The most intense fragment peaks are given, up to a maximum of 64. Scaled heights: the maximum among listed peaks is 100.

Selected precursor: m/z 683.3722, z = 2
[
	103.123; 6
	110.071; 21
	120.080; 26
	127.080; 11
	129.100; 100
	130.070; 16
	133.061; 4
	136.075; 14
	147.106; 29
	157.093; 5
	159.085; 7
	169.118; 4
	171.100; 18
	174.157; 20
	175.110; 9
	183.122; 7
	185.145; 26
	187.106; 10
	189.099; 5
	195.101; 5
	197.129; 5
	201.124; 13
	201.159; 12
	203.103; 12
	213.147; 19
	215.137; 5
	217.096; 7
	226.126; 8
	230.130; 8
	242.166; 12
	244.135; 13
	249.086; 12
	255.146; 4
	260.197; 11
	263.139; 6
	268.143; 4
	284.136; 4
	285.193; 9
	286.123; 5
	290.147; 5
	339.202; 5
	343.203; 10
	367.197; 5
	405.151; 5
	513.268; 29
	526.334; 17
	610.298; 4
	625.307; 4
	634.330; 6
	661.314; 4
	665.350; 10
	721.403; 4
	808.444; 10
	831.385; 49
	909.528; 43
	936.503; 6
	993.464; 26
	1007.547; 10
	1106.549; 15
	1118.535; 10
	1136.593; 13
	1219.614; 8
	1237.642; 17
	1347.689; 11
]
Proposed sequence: KTEAQSYANILK 99%
Elemental formula: C60H100N16O20; Error: -0.1 ppm; Backbone bonds with an ion: 8 of 11; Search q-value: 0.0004; Order not fixed by the main ion series: S6-N9
Interpreted peaks:
[
	103.123; 6 <unknown>
	110.071; 21 <unknown>
	120.080; 26 <unknown>
	127.080; 11 <unknown>
	129.100; 100 <unknown>
	130.070; 16 <unknown>
	133.061; 4 <unknown>
	136.075; 14 <imm Y>
	147.106; 29 <unknown>
	157.093; 5 <unknown>
	159.085; 7 <unknown>
	169.118; 4 <unknown>
	171.100; 18 <unknown>
	174.157; 20 <unknown>
	175.110; 9 <unknown>
	183.122; 7 <unknown>
	185.145; 26 <unknown>
	187.106; 10 <unknown>
	189.099; 5 <unknown>
	195.101; 5 <unknown>
	197.129; 5 <unknown>
	201.124; 13 <unknown>
	201.159; 12 <unknown>
	203.103; 12 <unknown>
	213.147; 19 <unknown>
	215.137; 5 <unknown>
	217.096; 7 <unknown>
	226.126; 8 <unknown>
	230.130; 8 <unknown>
	242.166; 12 <unknown>
	244.135; 13 <unknown>
	249.086; 12 <unknown>
	255.146; 4 <unknown>
	260.197; 11 <y2>
	263.139; 6 <unknown>
	268.143; 4 <unknown>
	284.136; 4 <unknown>
	285.193; 9 <unknown>
	286.123; 5 <unknown>
	290.147; 5 <unknown>
	339.202; 5 <unknown>
	343.203; 10 <unknown>
	367.197; 5 <unknown>
	405.151; 5 <unknown>
	513.268; 29 <unknown>
	526.334; 17 <unknown>
	610.298; 4 <unknown>
	625.307; 4 <unknown>
	634.330; 6 <unknown>
	661.314; 4 <unknown>
	665.350; 10 <unknown>
	721.403; 4 <unknown>
	808.444; 10 <y7>
	831.385; 49 <unknown>
	909.528; 43 <unknown>
	936.503; 6 <y8>
	993.464; 26 <b9>
	1007.547; 10 <y9>
	1106.549; 15 <b10>
	1118.535; 10 <unknown>
	1136.593; 13 <y10>
	1219.614; 8 <b11>
	1237.642; 17 <y11>
	1347.689; 11 <unknown>
]

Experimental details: Peptides were generated by digestion with trypsin.